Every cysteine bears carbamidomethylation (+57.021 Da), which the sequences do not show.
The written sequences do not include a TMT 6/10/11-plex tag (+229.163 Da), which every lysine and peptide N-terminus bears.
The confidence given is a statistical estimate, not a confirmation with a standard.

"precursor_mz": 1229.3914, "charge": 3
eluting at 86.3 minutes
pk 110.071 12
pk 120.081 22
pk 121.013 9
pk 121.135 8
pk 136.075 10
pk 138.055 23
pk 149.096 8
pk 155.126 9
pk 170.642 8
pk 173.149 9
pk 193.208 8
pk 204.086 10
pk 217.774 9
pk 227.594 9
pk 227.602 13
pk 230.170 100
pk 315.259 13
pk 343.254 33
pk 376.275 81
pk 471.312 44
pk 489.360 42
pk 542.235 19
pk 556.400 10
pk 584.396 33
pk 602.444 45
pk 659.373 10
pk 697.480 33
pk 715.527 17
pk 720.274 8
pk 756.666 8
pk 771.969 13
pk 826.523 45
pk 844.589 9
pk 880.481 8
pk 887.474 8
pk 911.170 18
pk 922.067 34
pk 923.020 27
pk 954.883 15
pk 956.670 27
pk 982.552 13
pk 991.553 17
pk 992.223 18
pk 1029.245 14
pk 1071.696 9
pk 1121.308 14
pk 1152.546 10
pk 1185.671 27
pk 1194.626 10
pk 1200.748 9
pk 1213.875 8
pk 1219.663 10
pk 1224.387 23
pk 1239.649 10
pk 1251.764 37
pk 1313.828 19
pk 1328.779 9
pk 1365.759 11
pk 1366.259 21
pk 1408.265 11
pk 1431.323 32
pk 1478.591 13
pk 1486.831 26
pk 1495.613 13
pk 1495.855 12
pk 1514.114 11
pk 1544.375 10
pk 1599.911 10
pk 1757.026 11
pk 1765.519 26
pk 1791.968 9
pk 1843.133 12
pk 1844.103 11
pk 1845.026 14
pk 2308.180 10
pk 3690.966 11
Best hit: LQLLEPFDKWDGKDLEDLQILIK
Conf.: 0.99
Modified residues: only the fixed ones
Formula: C161[13C]16H285N33[15N]4O46
Calculated mass: 3685.1518 Da
Precursor error: +0.2 ppm
Explained intensity: 53%
Bond coverage: 16 of 22
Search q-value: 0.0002
Protein match: Aconitate hydratase, mitochondrial (Aco2, Q99KI0)
Position in protein: 565-587
Species: Mus musculus
Neutral mass: 3685.152 Da
Residues whose order the peaks leave open: P6-D8, W10-D11, G12-D14, L18-Q19
Peak labels: {"230.170": "whole tag", "376.275": "y1", "826.523": "b5", "602.444": "y3", "471.312": "b2", "489.360": "y2", "922.067": "y12(2+)", "697.480": "b4", "343.254": "b1", "584.396": "b3", "1185.671": "b8", "956.670": "y6", "1486.831": "y19-NH3(2+)", "120.081": "imm(F)", "1366.259": "b17(2+) M+1", "1313.828": "y9", "715.527": "y4", "315.259": "a1", "771.969": "b9(2+)", "1843.133": "y12", "1365.759": "b17(2+)", "1599.911": "y21-NH3(2+)", "659.373": "internal DKW", "556.400": "a3", "1200.748": "y8", "1071.696": "y7"}

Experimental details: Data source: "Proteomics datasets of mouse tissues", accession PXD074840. Organism of origin: Mus musculus. Recorded for this sample: strain: C57BL/6N; sex: male and female mixed in TMT set. Peptides were generated by digestion with trypsin. Mass spectrometer: Orbitrap Exploris 240. Fragmentation method: HCD.